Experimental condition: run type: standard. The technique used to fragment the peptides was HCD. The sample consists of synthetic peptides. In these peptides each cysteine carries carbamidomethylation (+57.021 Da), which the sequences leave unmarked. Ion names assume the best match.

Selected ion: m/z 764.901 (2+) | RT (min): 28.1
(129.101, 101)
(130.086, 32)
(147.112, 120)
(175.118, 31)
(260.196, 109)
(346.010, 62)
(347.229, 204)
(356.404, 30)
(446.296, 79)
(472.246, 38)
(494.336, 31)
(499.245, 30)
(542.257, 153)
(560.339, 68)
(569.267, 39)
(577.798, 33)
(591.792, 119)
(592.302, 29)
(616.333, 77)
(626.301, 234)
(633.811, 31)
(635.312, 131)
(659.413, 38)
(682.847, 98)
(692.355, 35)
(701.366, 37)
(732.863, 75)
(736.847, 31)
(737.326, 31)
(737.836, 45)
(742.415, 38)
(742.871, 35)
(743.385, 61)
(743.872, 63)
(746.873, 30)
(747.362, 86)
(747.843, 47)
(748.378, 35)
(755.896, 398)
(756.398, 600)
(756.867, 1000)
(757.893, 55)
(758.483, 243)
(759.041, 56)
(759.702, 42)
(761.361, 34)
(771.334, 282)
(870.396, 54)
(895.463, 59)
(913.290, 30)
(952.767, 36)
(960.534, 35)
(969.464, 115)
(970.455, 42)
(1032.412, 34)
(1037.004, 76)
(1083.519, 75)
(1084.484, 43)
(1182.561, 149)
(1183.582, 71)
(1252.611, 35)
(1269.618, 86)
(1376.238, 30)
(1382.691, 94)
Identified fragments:
| m/z | ion |
|---|---|
| 756.398 | precursor-NH3++ |
| 755.896 | precursor-H2O++ |
| 771.334 | b(7) |
| 758.483 | y(7) |
| 626.301 | b(12)-H2O++ |
| 347.229 | y(3) |
| 542.257 | b(10)++ |
| 1182.561 | b(11) |
| 635.312 | b(12)++ |
| 147.112 | y(1) |
| 591.792 | b(11)++ |
| 969.464 | b(9) |
| 260.196 | y(2) |
| 129.101 | y(1)-H2O |
| 682.847 | b(13)-H2O++ |
| 1382.691 | b(13) |
| 1269.618 | b(12) |
| 446.296 | y(4) |
| 616.333 | y(11)++ |
| 1083.519 | b(10) |
| 560.339 | y(5) |
| 870.396 | b(8) |
| 569.267 | b(5) |
| 659.413 | y(6) |
| 960.534 | y(9) |
| 130.086 | y(1)-NH3 |
Peptide call: PAERDSDVVNVSLK
Posterior probability: 0.99
Modifications: none; Backbone bonds with an ion: 9 of 13; Observed mass: 1527.787 Da; Order taken from the database: P1-E3, R4-D5, S6-D7